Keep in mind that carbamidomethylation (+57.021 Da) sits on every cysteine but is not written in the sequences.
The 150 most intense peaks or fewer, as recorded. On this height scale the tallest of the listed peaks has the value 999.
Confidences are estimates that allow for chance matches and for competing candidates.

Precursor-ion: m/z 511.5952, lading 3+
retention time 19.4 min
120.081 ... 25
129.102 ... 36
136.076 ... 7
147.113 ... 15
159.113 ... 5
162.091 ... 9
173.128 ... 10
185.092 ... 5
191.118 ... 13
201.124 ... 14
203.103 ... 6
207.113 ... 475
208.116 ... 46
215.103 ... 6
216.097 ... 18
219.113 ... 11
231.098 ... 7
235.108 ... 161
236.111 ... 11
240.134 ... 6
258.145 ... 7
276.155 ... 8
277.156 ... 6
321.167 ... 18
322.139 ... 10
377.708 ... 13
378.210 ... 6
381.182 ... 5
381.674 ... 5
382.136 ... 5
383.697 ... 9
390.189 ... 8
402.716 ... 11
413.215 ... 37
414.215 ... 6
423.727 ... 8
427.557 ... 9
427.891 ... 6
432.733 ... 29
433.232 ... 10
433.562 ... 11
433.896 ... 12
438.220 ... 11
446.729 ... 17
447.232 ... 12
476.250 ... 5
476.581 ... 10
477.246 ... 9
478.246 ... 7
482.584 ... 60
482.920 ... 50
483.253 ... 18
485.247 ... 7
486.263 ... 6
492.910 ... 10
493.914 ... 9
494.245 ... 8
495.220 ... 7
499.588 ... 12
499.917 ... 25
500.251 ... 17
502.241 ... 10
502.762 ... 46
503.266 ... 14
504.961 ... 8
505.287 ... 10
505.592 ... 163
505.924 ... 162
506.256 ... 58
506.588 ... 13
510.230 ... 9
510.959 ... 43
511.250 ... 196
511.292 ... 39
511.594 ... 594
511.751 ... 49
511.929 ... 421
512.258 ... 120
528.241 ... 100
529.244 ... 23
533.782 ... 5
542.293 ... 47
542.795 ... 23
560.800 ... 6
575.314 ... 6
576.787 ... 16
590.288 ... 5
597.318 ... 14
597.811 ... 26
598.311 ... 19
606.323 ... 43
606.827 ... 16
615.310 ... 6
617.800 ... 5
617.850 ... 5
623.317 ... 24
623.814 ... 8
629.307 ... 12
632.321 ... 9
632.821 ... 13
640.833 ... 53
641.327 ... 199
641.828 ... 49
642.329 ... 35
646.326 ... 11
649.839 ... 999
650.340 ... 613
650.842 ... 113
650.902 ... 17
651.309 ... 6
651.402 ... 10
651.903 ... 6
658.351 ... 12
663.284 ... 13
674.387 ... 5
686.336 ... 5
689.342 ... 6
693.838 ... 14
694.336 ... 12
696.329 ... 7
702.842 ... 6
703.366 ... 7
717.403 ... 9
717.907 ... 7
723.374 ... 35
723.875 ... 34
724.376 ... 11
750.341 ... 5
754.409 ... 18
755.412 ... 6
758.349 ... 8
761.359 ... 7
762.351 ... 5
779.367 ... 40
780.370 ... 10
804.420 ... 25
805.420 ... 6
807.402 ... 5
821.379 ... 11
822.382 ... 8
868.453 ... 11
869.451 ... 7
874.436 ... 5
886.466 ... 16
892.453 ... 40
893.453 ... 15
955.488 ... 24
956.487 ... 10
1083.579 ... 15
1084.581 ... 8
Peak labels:
- 120.081: imm(F)
- 129.102: y1-H2O
- 147.113: y1
- 207.113: y3++
- 216.097: internal SQ
- 235.108: b2
- 236.111: b2 13C
- 258.145: y2-H2O
- 276.155: y2
- 321.167: y5++
- 322.139: b3
- 377.708: y6++
- 378.210: y6++ 13C
- 381.182: b7-H2O++
- 381.674: b7-NH3++
- 382.136: internal DHE
- 390.189: b7++
- 413.215: y3
- 414.215: y3 13C
- 433.562: y11+++
- 433.896: y11+++ 13C
- 438.220: b8-NH3++
- 446.729: b8++
- 447.232: b8++ 13C
- 482.584: y12+++
- 482.920: y12+++ 13C
- 483.253: y12+++ 13C2
- 495.220: internal IDHE
- 505.592: prec-H2O+++
- 505.924: prec-H2O+++ 13C
- 506.256: prec-H2O+++ 13C2
- 506.588: prec-H2O+++ 13C3
- 510.230: y4-H2O
- 511.594: prec+++
- 511.929: prec+++ 13C
- 528.241: y4
- 529.244: y4 13C
- 533.782: y9-NH3++
- 542.293: y9++
- 542.795: y9++ 13C
- 597.318: y10-H2O++
- 597.811: y10-NH3++
- 598.311: y10-NH3++ 13C
- 606.323: y10++
- 606.827: y10++ 13C
- 623.317: y5-H2O
- 640.833: y11-H2O++
- 641.327: y5
- 642.329: y5 13C
- 649.839: y11++
- 650.340: y11++ 13C
- 650.842: y11++ 13C2
- 693.838: b12++
- 694.336: b12++ 13C
- 723.374: y12++
- 723.875: y12++ 13C
- 724.376: y12++ 13C2
- 754.409: y6
- 755.412: y6 13C
- 761.359: b7-H2O
- 779.367: b7
- 780.370: b7 13C
- 868.453: y7
- 869.451: y7 13C
- 874.436: b8-H2O
- 892.453: b8
- 893.453: b8 13C
- 955.488: y8
- 956.487: y8 13C
- 1083.579: y9
- 1084.581: y9 13C
Candidate: SFSQKSNLIDHEK
Confidence: 99%
Lower-ranked matches: none
Modifications: none; Formula: C66H105N19O23; Theoretical neutral mass: 1531.7631 Da; Precursor error: +0.5 ppm; Intensity explained: 81%; Bonds covered: 12 of 12; Measured neutral mass: 1531.764 Da; Residues whose order the peaks leave open: none

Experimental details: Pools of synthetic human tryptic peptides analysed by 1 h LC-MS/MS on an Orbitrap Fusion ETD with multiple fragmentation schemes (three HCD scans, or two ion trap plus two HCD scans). Sample conditions: run type: standard. Precursors were fragmented using HCD. No biological sample was used; the peptides were synthesised.